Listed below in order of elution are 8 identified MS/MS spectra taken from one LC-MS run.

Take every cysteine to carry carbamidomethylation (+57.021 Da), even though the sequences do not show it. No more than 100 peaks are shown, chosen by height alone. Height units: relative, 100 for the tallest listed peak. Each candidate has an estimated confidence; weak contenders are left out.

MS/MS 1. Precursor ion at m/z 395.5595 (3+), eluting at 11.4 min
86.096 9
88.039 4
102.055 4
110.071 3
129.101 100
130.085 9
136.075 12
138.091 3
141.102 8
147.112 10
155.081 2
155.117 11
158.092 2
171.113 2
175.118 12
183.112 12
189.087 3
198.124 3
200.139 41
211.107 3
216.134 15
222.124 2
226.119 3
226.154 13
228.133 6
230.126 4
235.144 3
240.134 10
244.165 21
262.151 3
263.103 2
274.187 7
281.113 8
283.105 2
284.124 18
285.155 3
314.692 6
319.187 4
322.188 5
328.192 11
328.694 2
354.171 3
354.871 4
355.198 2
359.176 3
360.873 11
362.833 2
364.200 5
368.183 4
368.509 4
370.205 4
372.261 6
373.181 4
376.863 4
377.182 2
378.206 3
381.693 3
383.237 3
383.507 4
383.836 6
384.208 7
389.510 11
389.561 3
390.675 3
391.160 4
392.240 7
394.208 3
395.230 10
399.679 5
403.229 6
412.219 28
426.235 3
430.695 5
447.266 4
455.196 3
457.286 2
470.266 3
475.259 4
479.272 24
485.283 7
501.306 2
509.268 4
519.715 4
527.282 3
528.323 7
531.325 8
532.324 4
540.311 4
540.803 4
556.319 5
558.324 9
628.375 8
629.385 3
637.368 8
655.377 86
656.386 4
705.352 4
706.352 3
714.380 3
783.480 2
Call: NLSSKPGEKPK [99%]
Peaks accounted for: 147.112 y1+, 244.165 y2+, 372.261 y3+, 501.306 y4+, 558.324 y5+, 655.377 y6+, 328.192 y6++, 392.240 y7++, 479.272 y9++, 228.133 b2+, 129.101 y1-H2O+, 130.085 y1-NH3+, 226.154 y2-H2O+, 540.311 y5-H2O+, 637.368 y6-H2O+, 319.187 y6-H2O++, 383.237 y7-H2O++, 470.266 y9-H2O++, 211.107 b2-NH3+, 200.139 a2+, 284.124 internal-PGE, 355.198 internal-EKP, 412.219 internal-KPGE, 509.268 internal-PGEKP, 86.096 imm L/I, 102.055 imm E, 328.694 y6++ 13C, 656.386 y6+ 13C

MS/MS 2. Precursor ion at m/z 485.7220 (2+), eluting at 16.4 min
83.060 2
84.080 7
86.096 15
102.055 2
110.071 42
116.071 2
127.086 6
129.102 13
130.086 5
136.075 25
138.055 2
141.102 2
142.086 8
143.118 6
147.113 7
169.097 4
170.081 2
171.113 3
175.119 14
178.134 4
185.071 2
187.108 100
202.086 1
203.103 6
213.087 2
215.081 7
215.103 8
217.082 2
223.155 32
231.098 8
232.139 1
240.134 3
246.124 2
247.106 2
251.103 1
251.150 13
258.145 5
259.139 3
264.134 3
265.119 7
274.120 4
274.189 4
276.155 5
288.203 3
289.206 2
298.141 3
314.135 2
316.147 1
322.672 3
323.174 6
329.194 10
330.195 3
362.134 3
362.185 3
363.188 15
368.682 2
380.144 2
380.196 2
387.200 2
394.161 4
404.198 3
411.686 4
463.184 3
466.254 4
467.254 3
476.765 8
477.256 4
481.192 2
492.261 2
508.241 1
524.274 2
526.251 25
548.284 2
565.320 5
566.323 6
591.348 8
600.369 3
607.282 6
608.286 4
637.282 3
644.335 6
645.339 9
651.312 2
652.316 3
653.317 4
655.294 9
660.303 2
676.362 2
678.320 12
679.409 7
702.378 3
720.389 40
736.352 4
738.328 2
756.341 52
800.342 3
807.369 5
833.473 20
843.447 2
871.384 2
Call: DVTEYSEK [99%]
Peaks accounted for: 147.113 y1+, 276.155 y2+, 363.188 y3+, 526.251 y4+, 655.294 y5+, 756.341 y6+, 215.103 b2+, 316.147 b3+, 129.102 y1-H2O+, 130.086 y1-NH3+, 258.145 y2-H2O+, 508.241 y4-H2O+, 637.282 y5-H2O+, 738.328 y6-H2O+, 298.141 b3-H2O+, 187.108 a2+, 362.134 internal-EYS-H2O, 380.144 internal-EYS, 394.161 internal-TEY, 481.192 internal-TEYS, 84.080 imm K-NH3, 102.055 imm E, 136.075 imm Y
Probably mixed in: HIETTLTR/2 at m/z 485.77, with 175.119 y1+, 251.150 b2+, 380.196 b3+, 591.348 y5+, 720.389 y6+, 833.473 y7+

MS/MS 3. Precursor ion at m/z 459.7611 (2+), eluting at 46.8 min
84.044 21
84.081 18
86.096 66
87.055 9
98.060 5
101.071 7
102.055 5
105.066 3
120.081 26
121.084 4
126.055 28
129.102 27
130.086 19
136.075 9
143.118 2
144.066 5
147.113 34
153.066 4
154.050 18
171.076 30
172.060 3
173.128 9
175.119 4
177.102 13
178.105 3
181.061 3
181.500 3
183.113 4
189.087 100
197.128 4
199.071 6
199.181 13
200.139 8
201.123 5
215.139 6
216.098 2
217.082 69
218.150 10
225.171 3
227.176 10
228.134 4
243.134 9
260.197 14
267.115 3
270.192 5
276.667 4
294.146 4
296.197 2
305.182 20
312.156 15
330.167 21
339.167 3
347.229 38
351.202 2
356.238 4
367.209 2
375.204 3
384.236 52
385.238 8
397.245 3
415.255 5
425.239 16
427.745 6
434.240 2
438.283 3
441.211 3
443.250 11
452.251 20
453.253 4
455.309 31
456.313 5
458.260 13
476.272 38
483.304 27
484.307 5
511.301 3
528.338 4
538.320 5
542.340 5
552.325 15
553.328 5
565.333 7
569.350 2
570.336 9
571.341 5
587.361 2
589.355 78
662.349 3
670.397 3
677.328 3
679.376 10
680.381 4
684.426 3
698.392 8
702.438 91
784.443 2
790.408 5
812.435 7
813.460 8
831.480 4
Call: SEILESLK [99%]
Peaks accounted for: 147.113 y1+, 260.197 y2+, 347.229 y3+, 476.272 y4+, 589.355 y5+, 702.438 y6+, 831.480 y7+, 217.082 b2+, 330.167 b3+, 443.250 b4+, 129.102 y1-H2O+, 130.086 y1-NH3+, 458.260 y4-H2O+, 684.426 y6-H2O+, 199.071 b2-H2O+, 312.156 b3-H2O+, 425.239 b4-H2O+, 189.087 a2+, 415.255 a4+, 173.128 internal-SL-CO, 183.113 internal-SL-H2O, 199.181 internal-IL-CO, 201.123 internal-SL, 215.139 internal-EI-CO, 227.176 internal-IL, 243.134 internal-EI, 84.044 imm E-H2O, 84.081 imm K-NH3, 86.096 imm L/I, 102.055 imm E

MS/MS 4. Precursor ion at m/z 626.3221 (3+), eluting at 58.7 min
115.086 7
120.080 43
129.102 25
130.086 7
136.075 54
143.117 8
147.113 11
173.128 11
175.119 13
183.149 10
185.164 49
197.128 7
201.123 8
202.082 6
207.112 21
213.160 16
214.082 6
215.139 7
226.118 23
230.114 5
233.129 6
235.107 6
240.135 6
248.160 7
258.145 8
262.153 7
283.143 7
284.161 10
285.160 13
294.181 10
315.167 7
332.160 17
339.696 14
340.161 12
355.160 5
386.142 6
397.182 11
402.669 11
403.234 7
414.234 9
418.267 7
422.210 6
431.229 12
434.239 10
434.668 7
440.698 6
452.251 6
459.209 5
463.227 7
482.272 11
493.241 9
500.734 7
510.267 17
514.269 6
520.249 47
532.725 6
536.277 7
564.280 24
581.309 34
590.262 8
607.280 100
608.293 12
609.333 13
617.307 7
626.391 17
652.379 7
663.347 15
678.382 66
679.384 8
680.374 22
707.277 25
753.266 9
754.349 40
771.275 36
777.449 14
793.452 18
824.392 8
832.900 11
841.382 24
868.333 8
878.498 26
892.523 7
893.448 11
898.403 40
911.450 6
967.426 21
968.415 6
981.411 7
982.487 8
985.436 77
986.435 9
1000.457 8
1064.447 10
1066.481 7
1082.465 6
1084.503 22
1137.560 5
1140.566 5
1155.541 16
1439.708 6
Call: VIPQNGLAVSGSFSGNSSR [99%]
Peaks accounted for: 175.119 y1+, 262.153 y2+, 463.227 y4+, 520.249 y5+, 607.280 y6+, 754.349 y7+, 841.382 y8+, 898.403 y9+, 985.436 y10+, 1084.503 y11+, 1155.541 y12+, 832.900 y17++, 213.160 b2+, 609.333 b6+, 793.452 b8+, 892.523 b9+, 332.160 y3-NH3+, 440.698 y9-H2O++, 967.426 y10-H2O+, 968.415 y10-NH3+, 1066.481 y11-H2O+, 824.392 y17-NH3++, 185.164 a2+, 202.082 internal-NS, 207.112 internal-SF-CO, 226.118 internal-PQ, 235.107 internal-SF, 240.135 internal-AVS-H2O, 258.145 internal-AVS, 315.167 internal-AVSG, 340.161 internal-PQN, 397.182 internal-PQNG, 510.267 internal-PQNGL, 581.309 internal-PQNGLA, 120.080 imm F, 986.435 y10+ 13C

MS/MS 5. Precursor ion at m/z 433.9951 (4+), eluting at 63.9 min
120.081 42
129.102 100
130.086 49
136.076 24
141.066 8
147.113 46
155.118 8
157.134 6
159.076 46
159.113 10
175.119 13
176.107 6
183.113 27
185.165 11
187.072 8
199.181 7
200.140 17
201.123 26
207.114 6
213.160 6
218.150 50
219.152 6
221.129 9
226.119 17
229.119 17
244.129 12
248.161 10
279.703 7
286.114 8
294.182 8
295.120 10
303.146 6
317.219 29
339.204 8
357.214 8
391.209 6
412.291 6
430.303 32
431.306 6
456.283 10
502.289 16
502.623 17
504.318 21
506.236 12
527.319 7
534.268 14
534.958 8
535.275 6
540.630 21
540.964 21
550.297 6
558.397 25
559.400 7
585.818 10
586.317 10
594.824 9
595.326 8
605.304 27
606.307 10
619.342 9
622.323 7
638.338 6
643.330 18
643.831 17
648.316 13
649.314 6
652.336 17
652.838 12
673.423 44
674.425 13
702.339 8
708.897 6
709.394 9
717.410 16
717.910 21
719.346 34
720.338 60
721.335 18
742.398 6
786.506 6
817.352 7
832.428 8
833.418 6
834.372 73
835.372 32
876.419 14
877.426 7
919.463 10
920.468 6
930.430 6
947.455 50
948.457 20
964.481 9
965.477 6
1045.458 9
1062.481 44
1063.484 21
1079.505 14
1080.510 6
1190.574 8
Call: LDAYRVDNLDKLVAK [99%]
Peaks accounted for: 147.113 y1+, 218.150 y2+, 317.219 y3+, 159.113 y3++, 430.303 y4+, 558.397 y5+, 279.703 y5++, 673.423 y6+, 786.506 y7+, 717.410 y12++, 502.289 y13+++, 540.630 y14+++, 229.119 b2+, 833.418 b7+, 947.455 b8+, 652.336 b11++, 129.102 y1-H2O+, 130.086 y1-NH3+, 200.140 y2-H2O+, 412.291 y4-H2O+, 708.897 y12-NH3++, 930.430 b8-NH3+, 643.330 b11-H2O++, 201.123 a2+, 919.463 a8+, 357.214 internal-LDK, 391.209 internal-AYR, 456.283 internal-DKLV, 506.236 internal-DAYR, 534.268 internal-YRVD, 136.076 imm Y, 219.152 y2+ 13C, 431.306 y4+ 13C, 502.623 y13+++ 13C, 535.275 internal-YRVD 13C, 540.964 y14+++ 13C, 559.400 y5+ 13C, 643.831 b11-H2O++ 13C, 652.838 b11++ 13C, 674.425 y6+ 13C, 709.394 y12-NH3++ 13C, 717.910 y12++ 13C, 920.468 a8+ 13C, 948.457 b8+ 13C

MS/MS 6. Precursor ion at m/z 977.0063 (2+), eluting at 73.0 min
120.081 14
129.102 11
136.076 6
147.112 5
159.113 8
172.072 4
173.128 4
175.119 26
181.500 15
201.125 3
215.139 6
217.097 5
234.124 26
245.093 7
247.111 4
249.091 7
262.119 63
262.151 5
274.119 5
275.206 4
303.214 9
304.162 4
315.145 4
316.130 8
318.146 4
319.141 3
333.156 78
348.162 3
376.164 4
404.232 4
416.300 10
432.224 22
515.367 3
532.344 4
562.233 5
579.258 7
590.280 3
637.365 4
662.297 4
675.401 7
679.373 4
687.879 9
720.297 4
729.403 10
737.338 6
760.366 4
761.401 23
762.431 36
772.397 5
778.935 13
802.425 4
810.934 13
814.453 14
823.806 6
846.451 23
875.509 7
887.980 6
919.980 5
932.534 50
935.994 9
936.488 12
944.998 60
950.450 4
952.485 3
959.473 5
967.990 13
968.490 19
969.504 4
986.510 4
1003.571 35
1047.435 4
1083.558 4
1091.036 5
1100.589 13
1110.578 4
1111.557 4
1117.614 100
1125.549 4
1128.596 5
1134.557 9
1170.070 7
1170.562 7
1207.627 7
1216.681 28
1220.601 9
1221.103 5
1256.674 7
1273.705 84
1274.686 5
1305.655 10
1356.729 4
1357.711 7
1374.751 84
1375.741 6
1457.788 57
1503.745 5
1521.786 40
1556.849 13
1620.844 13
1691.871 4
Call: NFAVM(+15.99)TGVNAGISCVLKR [99%]
Peaks accounted for: 175.119 y1+, 303.214 y2+, 416.300 y3+, 515.367 y4+, 675.401 y5+, 762.431 y6+, 875.509 y7+, 932.534 y8+, 1003.571 y9+, 1117.614 y10+, 1216.681 y11+, 1273.705 y12+, 1374.751 y13+, 687.879 y13++, 1521.786 y14+, 761.401 y14++, 1620.844 y15+, 810.934 y15++, 846.451 y16++, 919.980 y17++, 262.119 b2+, 333.156 b3+, 432.224 b4+, 579.258 b5+, 737.338 b7+, 950.450 b9+, 1100.589 y10-NH3+, 1256.674 y12-NH3+, 1356.729 y13-H2O+, 1357.711 y13-NH3+, 679.373 y13-NH3++, 1457.788 y14-CH4SO+, 729.403 y14-CH4SO++, 1556.849 y15-CH4SO+, 778.935 y15-CH4SO++, 802.425 y15-NH3++, 814.453 y16-CH4SO++, 887.980 y17-CH4SO++, 245.093 b2-NH3+, 315.145 b3-H2O+, 316.130 b3-NH3+, 562.233 b5-NH3+, 662.297 b6-H2O+, 720.297 b7-NH3+, 772.397 b8-CH4SO+, 234.124 a2+, 404.232 a4+, 967.990 precursor-H2O++, 968.490 precursor-NH3++, 173.128 internal-IS-CO, 201.125 internal-IS, 247.111 internal-VM(+15.99), 249.091 internal-M(+15.99)T, 318.146 internal-AVM(+15.99), 120.081 imm F

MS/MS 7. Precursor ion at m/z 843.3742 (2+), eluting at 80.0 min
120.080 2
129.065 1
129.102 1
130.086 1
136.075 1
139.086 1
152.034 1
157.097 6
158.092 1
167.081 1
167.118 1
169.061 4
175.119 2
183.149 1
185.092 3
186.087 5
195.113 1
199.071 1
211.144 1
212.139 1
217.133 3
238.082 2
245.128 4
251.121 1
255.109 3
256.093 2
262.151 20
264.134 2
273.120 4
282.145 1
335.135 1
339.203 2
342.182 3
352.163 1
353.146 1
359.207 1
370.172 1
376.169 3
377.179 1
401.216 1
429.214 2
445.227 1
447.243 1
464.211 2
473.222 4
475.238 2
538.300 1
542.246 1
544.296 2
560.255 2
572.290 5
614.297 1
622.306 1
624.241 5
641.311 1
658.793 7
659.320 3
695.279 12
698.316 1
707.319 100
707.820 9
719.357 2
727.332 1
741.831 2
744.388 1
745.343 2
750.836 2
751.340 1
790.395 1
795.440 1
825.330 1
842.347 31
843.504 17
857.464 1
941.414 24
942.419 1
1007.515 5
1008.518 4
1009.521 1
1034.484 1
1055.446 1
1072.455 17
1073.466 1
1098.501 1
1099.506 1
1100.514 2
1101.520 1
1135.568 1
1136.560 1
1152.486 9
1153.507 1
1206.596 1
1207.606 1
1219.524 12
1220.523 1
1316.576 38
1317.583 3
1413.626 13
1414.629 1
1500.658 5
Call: GQSPPFMVFACSDSR [99%]
Peaks accounted for: 175.119 y1+, 262.151 y2+, 377.179 y3+, 464.211 y4+, 624.241 y5+, 695.279 y6+, 941.414 y8+, 1072.455 y9+, 1219.524 y10+, 1316.576 y11+, 658.793 y11++, 1413.626 y12+, 707.319 y12++, 1500.658 y13+, 750.836 y13++, 186.087 b2+, 273.120 b3+, 370.172 b4+, 614.297 b6+, 698.316 y12-H2O++, 741.831 y13-H2O++, 169.061 b2-NH3+, 255.109 b3-H2O+, 256.093 b3-NH3+, 352.163 b4-H2O+, 353.146 b4-NH3+, 158.092 a2+, 245.128 a3+, 157.097 internal-SP-CO, 167.081 internal-SP-H2O, 167.118 internal-PP-CO, 185.092 internal-SP, 195.113 internal-PP, 264.134 internal-SPP-H2O, 282.145 internal-SPP, 342.182 internal-PPF, 376.169 internal-PFM, 429.214 internal-SPPF, 473.222 internal-PPFM, 475.238 internal-PFMV, 572.290 internal-PPFMV, 622.306 internal-PFMVF, 719.357 internal-PPFMVF, 120.080 imm F, 707.820 y12++ 13C, 751.340 y13++ 13C, 942.419 y8+ 13C, 1073.466 y9+ 13C, 1220.523 y10+ 13C, 1317.583 y11+ 13C, 1414.629 y12+ 13C

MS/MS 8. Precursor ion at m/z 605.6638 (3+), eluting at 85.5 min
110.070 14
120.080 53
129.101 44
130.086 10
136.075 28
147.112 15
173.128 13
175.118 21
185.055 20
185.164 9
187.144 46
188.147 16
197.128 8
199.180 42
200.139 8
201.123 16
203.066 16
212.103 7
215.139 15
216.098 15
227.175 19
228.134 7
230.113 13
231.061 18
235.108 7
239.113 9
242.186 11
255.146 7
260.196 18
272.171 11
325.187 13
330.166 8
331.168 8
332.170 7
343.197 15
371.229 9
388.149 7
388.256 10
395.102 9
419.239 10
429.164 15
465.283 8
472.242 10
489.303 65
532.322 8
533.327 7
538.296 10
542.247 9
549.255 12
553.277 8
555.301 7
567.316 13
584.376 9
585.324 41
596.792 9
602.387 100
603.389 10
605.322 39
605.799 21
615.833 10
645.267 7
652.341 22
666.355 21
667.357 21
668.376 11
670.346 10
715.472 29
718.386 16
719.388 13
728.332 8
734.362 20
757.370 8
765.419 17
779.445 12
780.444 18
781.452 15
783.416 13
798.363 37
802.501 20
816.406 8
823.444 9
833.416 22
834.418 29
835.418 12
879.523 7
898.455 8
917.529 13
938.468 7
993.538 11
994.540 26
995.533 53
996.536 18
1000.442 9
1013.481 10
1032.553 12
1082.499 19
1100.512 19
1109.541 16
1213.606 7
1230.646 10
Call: DDLKLPTDDSLLTQIK [99%]
Peaks accounted for: 147.112 y1+, 260.196 y2+, 388.256 y3+, 489.303 y4+, 602.387 y5+, 715.472 y6+, 802.501 y7+, 917.529 y8+, 1032.553 y9+, 567.316 y10++, 1230.646 y11+, 615.833 y11++, 231.061 b2+, 472.242 b4+, 585.324 b5+, 783.416 b7+, 898.455 b8+, 1013.481 b9+, 1100.512 b10+, 1213.606 b11+, 129.101 y1-H2O+, 130.086 y1-NH3+, 242.186 y2-H2O+, 371.229 y3-NH3+, 584.376 y5-H2O+, 765.419 b7-H2O+, 1082.499 b10-H2O+, 542.247 b10-NH3++, 203.066 a2+, 325.187 internal-LTQ-H2O, 343.197 internal-LTQ, 429.164 internal-PTDD, 603.389 y5+ 13C

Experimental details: Species sampled: Lathyrus oleraceus. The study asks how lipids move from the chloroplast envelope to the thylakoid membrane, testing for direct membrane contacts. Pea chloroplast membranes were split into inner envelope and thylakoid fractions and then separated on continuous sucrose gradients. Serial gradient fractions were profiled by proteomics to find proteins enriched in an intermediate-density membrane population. Conditions of this sample: material: chloroplast membrane fraction; extract: sucrose gradient membrane fraction, in-gel tryptic digest. The proteins underwent trypsin digestion. Mass spectrometer used: Orbitrap Eclipse.